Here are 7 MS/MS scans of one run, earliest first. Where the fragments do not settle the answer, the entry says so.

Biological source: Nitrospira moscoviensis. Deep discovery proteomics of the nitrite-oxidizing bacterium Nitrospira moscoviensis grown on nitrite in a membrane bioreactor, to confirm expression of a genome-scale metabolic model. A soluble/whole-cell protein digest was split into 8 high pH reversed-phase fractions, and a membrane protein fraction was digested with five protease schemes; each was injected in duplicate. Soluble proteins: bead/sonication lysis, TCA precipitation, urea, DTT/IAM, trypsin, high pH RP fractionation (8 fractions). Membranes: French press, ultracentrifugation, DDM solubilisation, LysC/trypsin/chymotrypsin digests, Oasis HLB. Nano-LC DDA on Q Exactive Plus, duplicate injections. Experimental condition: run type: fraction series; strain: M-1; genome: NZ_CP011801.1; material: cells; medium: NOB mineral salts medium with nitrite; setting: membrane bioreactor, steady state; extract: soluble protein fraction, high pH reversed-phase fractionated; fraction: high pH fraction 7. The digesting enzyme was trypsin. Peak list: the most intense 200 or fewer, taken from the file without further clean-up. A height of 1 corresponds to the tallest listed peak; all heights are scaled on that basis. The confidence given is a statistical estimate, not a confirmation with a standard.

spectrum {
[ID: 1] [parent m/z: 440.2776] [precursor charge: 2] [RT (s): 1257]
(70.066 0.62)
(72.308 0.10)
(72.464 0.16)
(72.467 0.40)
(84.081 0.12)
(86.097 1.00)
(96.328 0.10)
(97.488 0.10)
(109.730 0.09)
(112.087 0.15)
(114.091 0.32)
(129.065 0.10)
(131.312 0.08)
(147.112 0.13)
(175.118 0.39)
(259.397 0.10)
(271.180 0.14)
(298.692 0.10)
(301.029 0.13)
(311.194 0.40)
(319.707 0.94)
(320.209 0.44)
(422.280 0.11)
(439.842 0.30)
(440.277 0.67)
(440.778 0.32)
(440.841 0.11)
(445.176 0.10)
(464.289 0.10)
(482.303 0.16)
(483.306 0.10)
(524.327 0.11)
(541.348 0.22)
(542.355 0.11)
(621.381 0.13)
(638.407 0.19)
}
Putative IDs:
1. AGLPPLRR	80%
Fragment ions: y1 at 175.118 | y4++ at 271.180 | y5 at 638.407 | y5++ at 319.707 | b2 at 129.065 | y4-NH3 at 524.327 | y5-NH3 at 621.381 | y5-NH3++ at 311.194 | parent++ at 440.277 | Imm-P at 70.066 | Imm-L/I at 86.097 | Imm-R-NH3 at 112.087 | y5++ isotope at 320.209 | parent++ isotope at 440.778

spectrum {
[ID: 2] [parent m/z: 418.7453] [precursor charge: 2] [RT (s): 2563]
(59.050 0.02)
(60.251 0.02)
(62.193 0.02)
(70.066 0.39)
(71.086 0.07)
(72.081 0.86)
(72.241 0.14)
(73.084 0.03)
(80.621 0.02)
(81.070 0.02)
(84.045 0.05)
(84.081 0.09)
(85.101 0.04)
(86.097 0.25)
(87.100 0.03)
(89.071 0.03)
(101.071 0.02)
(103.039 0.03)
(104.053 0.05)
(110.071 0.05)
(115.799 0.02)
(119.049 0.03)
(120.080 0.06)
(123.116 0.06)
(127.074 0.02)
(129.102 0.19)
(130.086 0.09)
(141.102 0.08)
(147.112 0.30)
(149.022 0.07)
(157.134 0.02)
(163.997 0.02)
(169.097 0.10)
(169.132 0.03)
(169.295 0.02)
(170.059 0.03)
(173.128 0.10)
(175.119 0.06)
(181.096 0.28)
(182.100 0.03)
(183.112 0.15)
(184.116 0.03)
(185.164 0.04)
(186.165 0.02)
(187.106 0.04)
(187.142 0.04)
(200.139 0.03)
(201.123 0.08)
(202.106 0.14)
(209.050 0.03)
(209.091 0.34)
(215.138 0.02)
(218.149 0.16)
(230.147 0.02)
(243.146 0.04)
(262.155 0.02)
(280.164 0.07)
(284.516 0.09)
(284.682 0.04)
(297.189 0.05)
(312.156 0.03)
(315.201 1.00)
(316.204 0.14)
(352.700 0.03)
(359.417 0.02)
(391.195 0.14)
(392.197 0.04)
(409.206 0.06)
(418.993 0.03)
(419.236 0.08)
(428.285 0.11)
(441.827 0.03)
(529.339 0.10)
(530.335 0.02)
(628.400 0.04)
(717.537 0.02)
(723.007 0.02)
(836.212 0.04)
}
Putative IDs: unassigned

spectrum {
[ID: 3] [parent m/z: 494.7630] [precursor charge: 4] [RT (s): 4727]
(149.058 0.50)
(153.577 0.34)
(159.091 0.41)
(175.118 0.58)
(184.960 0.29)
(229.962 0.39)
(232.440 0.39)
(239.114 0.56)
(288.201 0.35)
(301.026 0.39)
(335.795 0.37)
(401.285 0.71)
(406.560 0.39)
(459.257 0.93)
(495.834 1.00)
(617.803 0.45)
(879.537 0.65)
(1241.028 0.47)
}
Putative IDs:
1. AGSHTNLTEWDILHILR	80%
Fragment ions: y1 at 175.118 | y2 at 288.201 | y3 at 401.285 | y7 at 879.537 | Imm-W at 159.091

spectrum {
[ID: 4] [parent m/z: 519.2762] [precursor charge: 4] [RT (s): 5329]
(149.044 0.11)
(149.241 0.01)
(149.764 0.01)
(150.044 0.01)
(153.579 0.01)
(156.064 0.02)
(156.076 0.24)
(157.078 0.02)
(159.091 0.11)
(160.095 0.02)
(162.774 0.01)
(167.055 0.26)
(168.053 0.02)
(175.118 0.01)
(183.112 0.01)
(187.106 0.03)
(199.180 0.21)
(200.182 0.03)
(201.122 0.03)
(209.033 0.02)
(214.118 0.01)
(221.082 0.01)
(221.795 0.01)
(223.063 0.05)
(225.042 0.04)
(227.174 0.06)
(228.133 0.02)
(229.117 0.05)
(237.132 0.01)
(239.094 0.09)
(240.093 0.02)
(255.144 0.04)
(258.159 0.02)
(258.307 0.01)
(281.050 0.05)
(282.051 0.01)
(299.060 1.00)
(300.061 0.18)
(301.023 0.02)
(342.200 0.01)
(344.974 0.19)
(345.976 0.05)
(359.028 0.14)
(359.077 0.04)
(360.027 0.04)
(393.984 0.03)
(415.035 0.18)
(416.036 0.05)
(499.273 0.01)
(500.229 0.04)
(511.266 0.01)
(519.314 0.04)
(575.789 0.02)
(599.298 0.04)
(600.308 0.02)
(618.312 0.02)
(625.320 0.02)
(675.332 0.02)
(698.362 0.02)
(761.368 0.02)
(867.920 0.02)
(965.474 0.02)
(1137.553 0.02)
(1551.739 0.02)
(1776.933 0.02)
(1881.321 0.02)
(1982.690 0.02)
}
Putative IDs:
1. LLIDVIDDRHWVVGGMVH	90%
Mods: none
Calculated monoisotopic mass: 2073.0830 Da
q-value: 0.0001
Protein: Methyltransferase domain-containing protein (NITMOv2_1081, A0A0K2GAA0)
Position in protein: 202-219
Fragment ions: y1 at 156.076 | y2 at 255.144 | y5 at 500.229 | y6 at 599.298 | y7 at 698.362 | y15++ at 867.920 | b2 at 227.174 | y2-H2O at 237.132 | a2 at 199.180 | internal VGG at 214.118 | internal LID at 342.200 | Imm-W at 159.091 | y1 isotope at 157.078 | Imm-W isotope at 160.095 | a2 isotope at 200.182

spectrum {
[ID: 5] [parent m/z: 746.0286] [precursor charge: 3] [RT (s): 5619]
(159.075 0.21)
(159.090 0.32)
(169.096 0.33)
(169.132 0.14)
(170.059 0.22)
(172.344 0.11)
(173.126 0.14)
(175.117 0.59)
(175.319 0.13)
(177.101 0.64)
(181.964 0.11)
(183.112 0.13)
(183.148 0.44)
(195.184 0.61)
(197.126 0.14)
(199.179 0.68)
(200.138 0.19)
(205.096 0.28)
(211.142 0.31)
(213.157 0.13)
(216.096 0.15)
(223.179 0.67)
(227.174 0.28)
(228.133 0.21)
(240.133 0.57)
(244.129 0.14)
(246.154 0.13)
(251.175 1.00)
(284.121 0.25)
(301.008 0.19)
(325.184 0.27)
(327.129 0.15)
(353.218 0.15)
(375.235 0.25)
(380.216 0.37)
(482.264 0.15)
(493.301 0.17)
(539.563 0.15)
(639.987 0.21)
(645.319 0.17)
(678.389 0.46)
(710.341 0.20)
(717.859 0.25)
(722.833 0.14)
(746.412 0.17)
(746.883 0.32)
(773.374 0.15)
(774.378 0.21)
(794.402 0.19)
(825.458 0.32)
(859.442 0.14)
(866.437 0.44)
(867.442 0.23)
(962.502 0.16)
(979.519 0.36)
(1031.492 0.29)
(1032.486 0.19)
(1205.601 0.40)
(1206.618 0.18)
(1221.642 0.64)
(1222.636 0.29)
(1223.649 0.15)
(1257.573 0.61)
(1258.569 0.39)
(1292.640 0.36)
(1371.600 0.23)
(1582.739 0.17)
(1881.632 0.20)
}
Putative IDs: unidentified

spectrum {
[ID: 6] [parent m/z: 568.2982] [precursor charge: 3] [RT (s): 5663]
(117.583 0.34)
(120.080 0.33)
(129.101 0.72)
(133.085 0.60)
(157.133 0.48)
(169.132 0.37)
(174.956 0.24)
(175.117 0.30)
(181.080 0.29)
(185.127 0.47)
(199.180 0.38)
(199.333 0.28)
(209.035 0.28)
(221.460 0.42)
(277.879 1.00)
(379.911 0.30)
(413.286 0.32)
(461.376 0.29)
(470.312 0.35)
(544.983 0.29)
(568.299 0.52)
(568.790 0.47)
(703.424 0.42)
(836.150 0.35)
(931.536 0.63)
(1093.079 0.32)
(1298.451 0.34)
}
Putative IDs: none found

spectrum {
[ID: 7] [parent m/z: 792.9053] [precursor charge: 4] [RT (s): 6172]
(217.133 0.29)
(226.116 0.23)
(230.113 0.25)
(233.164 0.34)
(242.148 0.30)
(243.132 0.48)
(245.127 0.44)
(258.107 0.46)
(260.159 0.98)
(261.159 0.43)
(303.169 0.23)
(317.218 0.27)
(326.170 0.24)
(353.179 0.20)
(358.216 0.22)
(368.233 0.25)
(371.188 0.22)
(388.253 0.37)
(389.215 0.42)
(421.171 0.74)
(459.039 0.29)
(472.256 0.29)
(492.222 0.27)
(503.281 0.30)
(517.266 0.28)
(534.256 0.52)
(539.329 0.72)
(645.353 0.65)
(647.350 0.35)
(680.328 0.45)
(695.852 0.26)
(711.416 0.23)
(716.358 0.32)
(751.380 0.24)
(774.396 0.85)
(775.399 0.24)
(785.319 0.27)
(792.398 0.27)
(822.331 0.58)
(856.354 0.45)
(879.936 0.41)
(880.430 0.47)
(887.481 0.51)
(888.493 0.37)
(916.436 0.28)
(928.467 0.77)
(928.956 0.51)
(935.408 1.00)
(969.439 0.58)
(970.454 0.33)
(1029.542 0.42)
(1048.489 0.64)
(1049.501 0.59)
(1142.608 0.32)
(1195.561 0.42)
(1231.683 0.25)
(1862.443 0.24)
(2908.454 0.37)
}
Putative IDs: no reliable match